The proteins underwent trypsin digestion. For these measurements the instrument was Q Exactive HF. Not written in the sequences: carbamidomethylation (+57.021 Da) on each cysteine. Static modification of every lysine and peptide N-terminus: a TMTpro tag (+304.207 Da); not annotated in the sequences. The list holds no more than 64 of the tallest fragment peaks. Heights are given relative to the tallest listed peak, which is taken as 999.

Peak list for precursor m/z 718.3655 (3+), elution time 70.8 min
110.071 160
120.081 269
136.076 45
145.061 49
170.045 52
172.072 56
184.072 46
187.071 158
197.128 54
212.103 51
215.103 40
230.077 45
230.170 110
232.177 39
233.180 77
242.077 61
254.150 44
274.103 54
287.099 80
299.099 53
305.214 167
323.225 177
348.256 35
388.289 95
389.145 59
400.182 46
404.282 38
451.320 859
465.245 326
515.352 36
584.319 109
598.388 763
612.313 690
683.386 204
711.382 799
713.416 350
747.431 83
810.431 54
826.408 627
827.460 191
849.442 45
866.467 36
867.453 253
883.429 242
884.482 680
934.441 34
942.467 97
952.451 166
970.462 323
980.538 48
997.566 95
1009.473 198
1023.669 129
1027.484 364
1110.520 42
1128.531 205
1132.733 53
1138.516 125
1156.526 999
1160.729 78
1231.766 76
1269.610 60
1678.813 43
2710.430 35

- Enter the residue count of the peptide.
  14 residues in total.

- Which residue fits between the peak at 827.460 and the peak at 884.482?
  The step is 57.022; glycine (G) has residue mass 57.021 and matches it.

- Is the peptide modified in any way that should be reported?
  No, there is none to report.

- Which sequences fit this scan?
  #1 CFVDGSGEIGNDFK: very high

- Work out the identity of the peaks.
    120.081 imm(F)
  145.061 GS internal
  172.072 GN internal
  187.071 GE internal
  215.103 VD internal
  230.077 ND internal
  274.103 SGE internal
  287.099 GND internal
  305.214 whole tag
  400.182 IGND internal
  451.320 y(1)
  465.245 b(1)
  584.319 a(2)
  598.388 y(2)
  612.313 b(2)
  683.386 a(3)
  711.382 b(3)
  713.416 y(3)
  810.431 y(4)-NH3
  826.408 b(4)
  827.460 y(4)
  866.467 y(5)-H2O
  867.453 y(5)-NH3
  883.429 b(5)
  884.482 y(5)
  942.467 a(6)
  952.451 b(6)-H2O
  970.462 b(6)
  980.538 y(6)-NH3
  997.566 y(6)
  1009.473 b(7)-H2O
  1027.484 b(7)
  1128.531 a(8)
  1138.516 b(8)-H2O
  1156.526 b(8)
  1269.610 b(9)

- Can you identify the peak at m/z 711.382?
  At m/z 711.382 the ion is b(3), which denotes the first 3 residues (CFV), charge 1+.

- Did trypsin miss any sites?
  No missed sites.

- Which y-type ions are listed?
  y1, y2, y3, y4, y5 and y6.

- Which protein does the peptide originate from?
  Coxsackievirus and adenovirus receptor homolog (Cxadr, Q9R066), residues 146 to 159.